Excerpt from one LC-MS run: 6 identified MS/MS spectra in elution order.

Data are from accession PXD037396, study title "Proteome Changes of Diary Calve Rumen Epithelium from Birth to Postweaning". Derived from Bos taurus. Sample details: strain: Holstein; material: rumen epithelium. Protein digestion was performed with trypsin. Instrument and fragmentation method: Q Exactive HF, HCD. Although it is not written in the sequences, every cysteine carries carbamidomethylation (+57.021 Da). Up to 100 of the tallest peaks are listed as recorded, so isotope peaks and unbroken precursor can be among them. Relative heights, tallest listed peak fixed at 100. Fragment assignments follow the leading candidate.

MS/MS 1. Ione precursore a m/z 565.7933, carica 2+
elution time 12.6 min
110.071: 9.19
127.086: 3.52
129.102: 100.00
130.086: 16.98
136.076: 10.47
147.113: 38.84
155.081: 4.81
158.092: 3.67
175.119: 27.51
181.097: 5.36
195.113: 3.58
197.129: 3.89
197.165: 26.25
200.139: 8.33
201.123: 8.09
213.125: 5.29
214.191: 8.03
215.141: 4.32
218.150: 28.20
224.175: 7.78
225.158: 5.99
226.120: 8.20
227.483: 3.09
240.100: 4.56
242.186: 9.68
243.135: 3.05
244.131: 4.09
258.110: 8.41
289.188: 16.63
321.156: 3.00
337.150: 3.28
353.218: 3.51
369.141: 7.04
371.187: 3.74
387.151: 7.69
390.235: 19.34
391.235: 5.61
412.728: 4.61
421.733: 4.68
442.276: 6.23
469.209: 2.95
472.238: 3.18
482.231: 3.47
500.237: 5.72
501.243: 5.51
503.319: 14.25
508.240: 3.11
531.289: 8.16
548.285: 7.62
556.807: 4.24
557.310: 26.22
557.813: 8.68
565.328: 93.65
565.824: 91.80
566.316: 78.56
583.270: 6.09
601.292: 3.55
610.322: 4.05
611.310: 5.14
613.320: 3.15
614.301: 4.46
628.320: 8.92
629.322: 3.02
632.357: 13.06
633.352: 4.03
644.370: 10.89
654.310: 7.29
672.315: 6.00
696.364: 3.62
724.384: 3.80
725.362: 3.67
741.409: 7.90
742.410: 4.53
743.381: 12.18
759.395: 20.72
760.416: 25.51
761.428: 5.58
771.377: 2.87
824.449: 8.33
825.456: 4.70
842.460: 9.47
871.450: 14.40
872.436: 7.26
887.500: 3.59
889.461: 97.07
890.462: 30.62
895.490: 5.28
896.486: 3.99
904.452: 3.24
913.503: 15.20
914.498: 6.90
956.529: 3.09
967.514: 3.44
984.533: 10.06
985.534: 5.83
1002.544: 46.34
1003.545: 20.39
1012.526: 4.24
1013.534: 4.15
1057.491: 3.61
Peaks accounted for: 175.119 y1, 531.289 y4, 644.370 y5, 759.395 y6, 887.500 y7, 158.092 y1-NH3, 469.209 b4-H2O, 583.270 b5-NH3
Putative peptide: ENKDIENLR, probability 0.90
Matched intensity: 6%; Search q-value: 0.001; Source protein: Kinectin 1 (KTN1, A0AAA9SFW6); Precursor neutral mass: 1129.572 Da

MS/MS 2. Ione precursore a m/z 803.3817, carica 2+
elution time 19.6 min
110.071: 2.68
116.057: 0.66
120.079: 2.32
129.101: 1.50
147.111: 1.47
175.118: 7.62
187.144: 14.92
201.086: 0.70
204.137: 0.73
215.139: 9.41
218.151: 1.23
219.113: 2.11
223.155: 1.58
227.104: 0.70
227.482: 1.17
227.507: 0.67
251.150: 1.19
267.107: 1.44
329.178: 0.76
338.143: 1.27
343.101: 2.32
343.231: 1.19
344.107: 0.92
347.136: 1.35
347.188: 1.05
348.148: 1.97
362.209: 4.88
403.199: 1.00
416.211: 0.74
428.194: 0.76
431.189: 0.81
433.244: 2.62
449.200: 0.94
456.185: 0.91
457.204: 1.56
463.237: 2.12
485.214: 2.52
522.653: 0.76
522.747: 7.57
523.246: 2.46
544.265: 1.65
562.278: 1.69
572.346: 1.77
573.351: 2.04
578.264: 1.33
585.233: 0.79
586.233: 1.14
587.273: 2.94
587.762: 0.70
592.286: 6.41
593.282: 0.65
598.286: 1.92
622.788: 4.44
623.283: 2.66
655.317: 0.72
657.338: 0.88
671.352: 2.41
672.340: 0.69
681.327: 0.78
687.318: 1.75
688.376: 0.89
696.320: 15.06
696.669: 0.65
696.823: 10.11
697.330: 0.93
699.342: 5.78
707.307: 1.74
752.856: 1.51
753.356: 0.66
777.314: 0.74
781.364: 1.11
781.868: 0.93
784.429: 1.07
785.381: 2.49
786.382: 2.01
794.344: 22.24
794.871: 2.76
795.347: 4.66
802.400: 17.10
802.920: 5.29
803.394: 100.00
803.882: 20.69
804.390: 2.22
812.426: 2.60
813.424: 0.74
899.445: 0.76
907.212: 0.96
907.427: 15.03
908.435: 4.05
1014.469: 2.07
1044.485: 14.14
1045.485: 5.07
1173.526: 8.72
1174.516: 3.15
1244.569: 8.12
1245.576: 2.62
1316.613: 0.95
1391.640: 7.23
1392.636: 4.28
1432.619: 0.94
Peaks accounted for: 175.118 y1, 463.237 y3, 592.286 y4, 707.307 y5, 794.344 y6, 907.427 y7, 1044.485 y8, 522.747 y8++, 1173.526 y9, 587.273 y9++, 1244.569 y10, 622.788 y10++, 1391.640 y11, 696.320 y11++, 752.856 y12++, 215.139 b2, 362.209 b3, 433.244 b4, 562.278 b5, 699.342 b6, 812.426 b7, 899.445 b8, 1014.469 b9, 777.314 y6-NH3, 578.264 y9-H2O++, 687.318 y11-H2O++, 544.265 b5-H2O, 681.327 b6-H2O, 187.144 a2, 671.352 a6, 784.429 a7, 794.871 precursor-NH3++, 201.086 int AE, 219.113 int FA, 223.155 int HI-CO, 251.150 int HI, 267.107 int EH, 338.143 int AEH, 485.214 int FAEH, 110.071 imm. H, 120.079 imm. F, 523.246 y8++ isotope, 623.283 y10++ isotope, 696.823 y11++ isotope, 697.330 y11++ 2nd isotope, 753.356 y12++ isotope, 795.347 y6 isotope, 813.424 b7 isotope, 908.435 y7 isotope, 1045.485 y8 isotope, 1245.576 y10 isotope, 1392.636 y11 isotope
Putative peptide: TIFAEHISDECKR, probability 0.90
Matched intensity: 55%; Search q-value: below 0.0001; Source protein: Large ribosomal subunit protein uL3 (RPL3, P39872); Precursor neutral mass: 1604.749 Da

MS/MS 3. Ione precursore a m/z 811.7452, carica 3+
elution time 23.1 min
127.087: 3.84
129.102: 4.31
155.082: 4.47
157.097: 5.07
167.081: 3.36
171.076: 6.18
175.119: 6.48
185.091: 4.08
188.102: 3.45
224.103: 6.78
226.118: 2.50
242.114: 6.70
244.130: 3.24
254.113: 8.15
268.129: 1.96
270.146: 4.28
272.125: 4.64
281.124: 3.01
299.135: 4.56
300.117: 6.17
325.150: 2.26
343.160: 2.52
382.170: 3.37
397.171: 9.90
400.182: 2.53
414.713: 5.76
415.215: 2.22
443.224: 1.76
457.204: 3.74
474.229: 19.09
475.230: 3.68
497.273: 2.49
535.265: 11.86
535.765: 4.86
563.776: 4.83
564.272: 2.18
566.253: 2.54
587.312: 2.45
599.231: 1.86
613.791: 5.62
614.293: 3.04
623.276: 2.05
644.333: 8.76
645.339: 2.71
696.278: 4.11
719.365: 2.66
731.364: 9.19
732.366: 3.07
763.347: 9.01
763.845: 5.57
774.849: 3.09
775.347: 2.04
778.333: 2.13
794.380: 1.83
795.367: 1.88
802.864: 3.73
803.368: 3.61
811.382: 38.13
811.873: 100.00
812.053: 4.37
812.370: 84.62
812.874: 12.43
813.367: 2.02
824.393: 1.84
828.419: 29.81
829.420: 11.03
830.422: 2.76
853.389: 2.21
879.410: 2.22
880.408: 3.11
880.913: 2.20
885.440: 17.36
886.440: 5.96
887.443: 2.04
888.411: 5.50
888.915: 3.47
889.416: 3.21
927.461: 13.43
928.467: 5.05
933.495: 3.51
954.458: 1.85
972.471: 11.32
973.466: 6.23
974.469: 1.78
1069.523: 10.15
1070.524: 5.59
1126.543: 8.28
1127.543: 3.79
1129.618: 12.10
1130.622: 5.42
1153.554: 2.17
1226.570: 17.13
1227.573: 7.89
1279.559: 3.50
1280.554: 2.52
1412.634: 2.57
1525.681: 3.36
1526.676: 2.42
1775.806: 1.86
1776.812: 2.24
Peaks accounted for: 175.119 y1, 719.365 y6, 933.495 y8, 1129.618 y10, 1130.622 y10 isotope
Putative peptide: KCEVLCGQSNKPVTLTVEQSR, probability 0.90
Matched intensity: 4%; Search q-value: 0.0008; Source protein: Transmembrane 9 superfamily member 4 (TM9SF4, A5D7E2); Precursor neutral mass: 2432.214 Da

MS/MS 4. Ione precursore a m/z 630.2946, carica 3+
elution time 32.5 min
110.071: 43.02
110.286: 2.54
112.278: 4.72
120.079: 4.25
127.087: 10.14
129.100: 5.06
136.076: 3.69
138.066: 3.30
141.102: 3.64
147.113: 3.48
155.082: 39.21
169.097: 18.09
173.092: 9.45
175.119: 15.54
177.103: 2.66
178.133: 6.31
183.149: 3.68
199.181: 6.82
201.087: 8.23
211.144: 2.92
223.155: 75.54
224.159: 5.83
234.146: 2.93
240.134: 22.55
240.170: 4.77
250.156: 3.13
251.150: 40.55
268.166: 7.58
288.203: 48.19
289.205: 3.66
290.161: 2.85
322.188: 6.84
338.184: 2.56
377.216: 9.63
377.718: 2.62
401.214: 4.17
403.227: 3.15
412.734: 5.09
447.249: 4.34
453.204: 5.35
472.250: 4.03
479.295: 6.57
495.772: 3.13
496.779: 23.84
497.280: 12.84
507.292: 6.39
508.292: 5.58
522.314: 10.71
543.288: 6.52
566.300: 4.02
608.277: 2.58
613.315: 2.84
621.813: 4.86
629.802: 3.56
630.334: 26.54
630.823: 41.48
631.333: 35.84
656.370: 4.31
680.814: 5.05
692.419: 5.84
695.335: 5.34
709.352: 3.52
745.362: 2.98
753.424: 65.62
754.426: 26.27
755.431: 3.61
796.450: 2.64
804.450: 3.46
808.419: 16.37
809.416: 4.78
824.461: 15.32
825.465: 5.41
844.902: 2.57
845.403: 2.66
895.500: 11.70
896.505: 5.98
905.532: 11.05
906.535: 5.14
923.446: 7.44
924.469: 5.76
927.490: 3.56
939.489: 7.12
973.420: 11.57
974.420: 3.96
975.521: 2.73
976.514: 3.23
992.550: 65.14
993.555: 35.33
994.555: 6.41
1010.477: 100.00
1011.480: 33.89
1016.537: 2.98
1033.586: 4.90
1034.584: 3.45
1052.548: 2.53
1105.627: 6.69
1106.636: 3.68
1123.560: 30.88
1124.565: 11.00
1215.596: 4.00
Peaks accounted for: 175.119 y1, 288.203 y2, 709.352 y5, 924.469 y7, 1052.548 y8, 1215.596 y9, 844.902 y13++, 201.087 b2, 173.092 a2, 136.076 imm. Y, 289.205 y2 isotope, 845.403 y13++ isotope
Putative peptide: AEAESWYQSKYEELR, probability 0.90
Matched intensity: 9%; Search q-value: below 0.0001; Precursor neutral mass: 1887.862 Da
Looks chimeric with: GPLPAAPLAAPER/2 at m/z 630.36, with 155.082 b2, 268.166 b3, 401.214 y3, 472.250 y4, 507.292 b6, 543.288 y5, 656.370 y6, 753.424 y7, 824.461 y8, 895.500 y9, 992.550 y10

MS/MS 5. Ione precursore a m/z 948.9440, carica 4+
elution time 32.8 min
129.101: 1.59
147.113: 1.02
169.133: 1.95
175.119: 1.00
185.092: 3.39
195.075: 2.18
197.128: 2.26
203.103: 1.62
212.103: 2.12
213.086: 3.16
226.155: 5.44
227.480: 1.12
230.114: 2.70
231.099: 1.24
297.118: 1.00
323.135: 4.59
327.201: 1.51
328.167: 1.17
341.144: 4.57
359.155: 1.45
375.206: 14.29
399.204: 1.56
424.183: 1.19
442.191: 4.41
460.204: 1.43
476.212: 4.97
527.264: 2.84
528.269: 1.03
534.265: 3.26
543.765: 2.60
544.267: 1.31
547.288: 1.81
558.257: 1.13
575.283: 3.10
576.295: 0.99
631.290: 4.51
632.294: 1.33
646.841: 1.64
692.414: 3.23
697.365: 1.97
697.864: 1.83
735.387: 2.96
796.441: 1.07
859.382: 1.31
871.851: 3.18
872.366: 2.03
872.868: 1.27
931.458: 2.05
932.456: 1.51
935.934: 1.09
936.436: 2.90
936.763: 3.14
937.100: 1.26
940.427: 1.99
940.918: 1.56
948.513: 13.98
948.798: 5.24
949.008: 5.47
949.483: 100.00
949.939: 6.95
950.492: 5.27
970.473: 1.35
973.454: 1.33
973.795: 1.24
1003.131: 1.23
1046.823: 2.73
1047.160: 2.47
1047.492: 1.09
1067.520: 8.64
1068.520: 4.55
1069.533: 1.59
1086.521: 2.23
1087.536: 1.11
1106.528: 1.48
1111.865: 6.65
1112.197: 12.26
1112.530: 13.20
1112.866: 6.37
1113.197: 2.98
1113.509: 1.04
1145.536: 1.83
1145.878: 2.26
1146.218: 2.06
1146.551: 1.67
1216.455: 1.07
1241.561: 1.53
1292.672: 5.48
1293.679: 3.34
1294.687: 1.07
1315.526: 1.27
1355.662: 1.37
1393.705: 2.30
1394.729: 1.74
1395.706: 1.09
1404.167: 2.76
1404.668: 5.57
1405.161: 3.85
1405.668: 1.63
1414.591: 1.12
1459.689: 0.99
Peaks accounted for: 147.113 y1, 203.103 y3++, 631.290 y5, 970.473 y8, 1067.520 y9, 534.265 y9++, 399.204 y10+++, 1292.672 y11, 646.841 y11++, 1393.705 y12, 697.365 y12++, 796.441 y14++, 1404.167 y24++, 936.436 y24+++, 1111.865 y29+++, 1145.536 y30+++, 231.099 b2, 359.155 b3, 460.204 b4, 129.101 y1-H2O, 1459.689 y25-NH3++, 213.086 b2-H2O, 341.144 b3-H2O, 442.191 b4-H2O, 327.201 int TPK, 328.167 int PVM, 527.264 int PVMAQ, 528.269 int PVMAQ isotope, 632.294 y5 isotope, 697.864 y12++ isotope, 936.763 y24+++ isotope, 937.100 y24+++ 2nd isotope, 1068.520 y9 isotope, 1112.197 y29+++ isotope, 1112.530 y29+++ 2nd isotope, 1112.866 y29+++ 3rd isotope, 1145.878 y30+++ isotope, 1146.218 y30+++ 2nd isotope, 1146.551 y30+++ 3rd isotope, 1293.679 y11 isotope, 1294.687 y11 2nd isotope, 1404.668 y24++ isotope, 1405.161 y24++ 2nd isotope, 1405.668 y24++ 3rd isotope
Putative peptide: ETQTPVMAQPKEDEEEEDDVVTPKPPIEPEEEK, probability 0.99
Matched intensity: 36%; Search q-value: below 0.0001; Source protein: Cytoplasmic dynein 1 intermediate chain 2 (DYNC1I2, Q0III3); Precursor neutral mass: 3791.747 Da

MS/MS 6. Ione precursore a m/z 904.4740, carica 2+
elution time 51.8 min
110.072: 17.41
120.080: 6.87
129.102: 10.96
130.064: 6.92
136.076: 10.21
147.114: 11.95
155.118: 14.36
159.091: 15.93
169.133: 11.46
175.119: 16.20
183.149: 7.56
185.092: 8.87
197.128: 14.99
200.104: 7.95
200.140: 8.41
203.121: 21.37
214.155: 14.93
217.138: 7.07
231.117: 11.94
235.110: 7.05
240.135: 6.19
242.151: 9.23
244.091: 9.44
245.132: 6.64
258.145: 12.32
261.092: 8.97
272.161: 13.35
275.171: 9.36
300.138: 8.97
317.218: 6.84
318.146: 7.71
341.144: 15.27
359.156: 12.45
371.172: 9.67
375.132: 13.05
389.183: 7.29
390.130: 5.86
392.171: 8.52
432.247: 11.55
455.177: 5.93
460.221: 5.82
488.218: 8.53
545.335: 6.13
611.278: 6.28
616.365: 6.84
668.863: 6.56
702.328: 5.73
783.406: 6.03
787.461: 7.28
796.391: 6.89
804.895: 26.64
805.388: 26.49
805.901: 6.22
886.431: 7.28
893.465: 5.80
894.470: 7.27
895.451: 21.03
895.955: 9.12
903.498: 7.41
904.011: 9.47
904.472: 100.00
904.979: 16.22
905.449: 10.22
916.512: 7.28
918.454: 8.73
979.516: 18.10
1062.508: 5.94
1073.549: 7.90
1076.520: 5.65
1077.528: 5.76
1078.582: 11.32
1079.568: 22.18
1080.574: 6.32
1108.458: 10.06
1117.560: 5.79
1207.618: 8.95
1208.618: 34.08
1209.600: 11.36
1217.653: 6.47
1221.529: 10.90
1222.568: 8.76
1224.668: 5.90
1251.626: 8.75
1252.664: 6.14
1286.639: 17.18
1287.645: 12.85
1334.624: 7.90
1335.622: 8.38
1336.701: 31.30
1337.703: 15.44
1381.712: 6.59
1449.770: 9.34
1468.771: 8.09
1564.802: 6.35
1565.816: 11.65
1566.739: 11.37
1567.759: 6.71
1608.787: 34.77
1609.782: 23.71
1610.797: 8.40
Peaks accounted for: 175.119 y1, 432.247 y4, 545.335 y5, 787.461 y7, 916.512 y8, 1079.568 y9, 1208.618 y10, 1336.701 y11, 668.863 y11++, 1449.770 y12, 359.156 b3, 341.144 b3-H2O, 895.451 precursor-H2O++, 904.472 precursor++, 136.076 imm. Y, 895.955 precursor-H2O++ isotope, 904.979 precursor++ isotope, 1080.574 y9 isotope, 1337.703 y11 isotope
Putative peptide: ETQIKEYEELLASVR, probability 0.99
Matched intensity: 30%; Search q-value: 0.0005; Source protein: POF1B actin binding protein (POF1B, A0A3Q1M9P6); Precursor neutral mass: 1806.933 Da